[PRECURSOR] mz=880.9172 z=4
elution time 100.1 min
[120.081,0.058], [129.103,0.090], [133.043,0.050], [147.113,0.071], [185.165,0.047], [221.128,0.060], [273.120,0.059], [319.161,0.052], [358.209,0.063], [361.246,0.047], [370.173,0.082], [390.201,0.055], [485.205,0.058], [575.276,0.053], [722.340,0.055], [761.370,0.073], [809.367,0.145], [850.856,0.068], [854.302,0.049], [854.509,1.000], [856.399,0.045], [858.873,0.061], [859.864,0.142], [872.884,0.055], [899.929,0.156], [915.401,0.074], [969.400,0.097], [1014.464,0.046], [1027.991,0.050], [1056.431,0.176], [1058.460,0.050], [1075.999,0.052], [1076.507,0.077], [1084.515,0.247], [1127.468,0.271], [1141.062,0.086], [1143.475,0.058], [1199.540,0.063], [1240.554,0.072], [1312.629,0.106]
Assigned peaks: imm(F) at 120.081; y(1)-H2O at 129.103; imm(C(cam)) at 133.043; y(1) at 147.113; a(2) at 221.128; int TGN at 273.120; y(3) at 361.246; int PTGN at 370.173; y(8)²⁺ at 485.205; y(6) at 722.340; y(7) at 809.367; b(15)²⁺ at 899.929; b(8) at 915.401; y(8) at 969.400; b(9) at 1014.464; y(9) at 1056.431; b(19)-NH3²⁺ at 1075.999; b(19)-NH3²⁺ M+1 at 1076.507; b(19)²⁺ at 1084.515; y(10) at 1127.468; b(20)²⁺ at 1141.062; b(11) at 1199.540; y(11) at 1240.554; b(12) at 1312.629
Peptide matches:
1. TFQGHTNEVNAIK[+57.0215]WDPTGNLLASC[+57.0215]SDDMTLK (prob. 30%)
2. TFQGHTNEVNAIKWD[+57.0215]PTGNLLASC[+57.0215]SDDMTLK (prob. 10%)
The fragments leave the site open.
Precursor neutral mass: 3519.640 Da

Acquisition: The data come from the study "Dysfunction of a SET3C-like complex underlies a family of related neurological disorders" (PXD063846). Source species: Mus musculus. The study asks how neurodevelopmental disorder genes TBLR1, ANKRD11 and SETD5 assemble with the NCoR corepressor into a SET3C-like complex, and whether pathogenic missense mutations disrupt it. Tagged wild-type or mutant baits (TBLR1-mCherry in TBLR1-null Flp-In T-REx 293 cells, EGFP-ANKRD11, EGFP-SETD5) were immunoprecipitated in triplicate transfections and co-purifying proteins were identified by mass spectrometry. Immunoprecipitation of tagged baits from transfected human 293 cells; in-gel or FASP trypsin digestion; nanoLC on 50 cm EASY-Spray C18 column, 190 min gradient; Orbitrap Fusion Lumos DDA or Orbitrap Exploris 480 DIA; MaxQuant. The sample: strain: Flp-In T-REx 293; material: cells; genotype: TBLR1 knockout; treatment: bait: wild-type TBLR1-mCherry. The protease here was trypsin. MS/MS fragmentation: HCD.